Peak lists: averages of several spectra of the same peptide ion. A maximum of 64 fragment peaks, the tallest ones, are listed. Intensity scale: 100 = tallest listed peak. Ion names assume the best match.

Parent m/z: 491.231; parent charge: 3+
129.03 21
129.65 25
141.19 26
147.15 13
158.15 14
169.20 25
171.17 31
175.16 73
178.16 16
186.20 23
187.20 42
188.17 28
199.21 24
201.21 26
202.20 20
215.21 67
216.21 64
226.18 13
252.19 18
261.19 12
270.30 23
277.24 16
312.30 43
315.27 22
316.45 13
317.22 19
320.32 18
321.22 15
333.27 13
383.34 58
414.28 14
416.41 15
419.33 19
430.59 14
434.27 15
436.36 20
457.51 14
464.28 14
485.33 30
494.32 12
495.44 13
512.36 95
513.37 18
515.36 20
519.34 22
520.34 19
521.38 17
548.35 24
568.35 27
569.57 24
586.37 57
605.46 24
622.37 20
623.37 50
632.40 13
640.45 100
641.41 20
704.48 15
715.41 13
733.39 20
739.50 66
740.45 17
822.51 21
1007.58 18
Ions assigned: 158.15 = y1-17 | 171.17 = a2 | 175.16 = y1 | 199.21 = b2 | 270.30 = b3 | 312.30 = y2 | 383.34 = y3 | 494.32 = y4-18 | 512.36 = y4 | 513.37 = y4 isotope | 515.36 = b5 | 568.35 = b6-18 | 586.37 = b6 | 622.37 = y5-18 | 623.37 = y5-17 | 640.45 = y5 | 641.41 = y5 isotope | 715.41 = b7-18 | 733.39 = b7 | 739.50 = y6 | 740.45 = y6 isotope
Possible sequences:
  TPAMNAM[+15.9949]VQEAHR: 0.75
  TPAM[+15.9949]NAMVQEAHR: 0.20

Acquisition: The biological material was derived from Zea mays. Fragmentation mode: HCD. Low-resolution MS/MS; allow 0.5 m/z on fragment masses.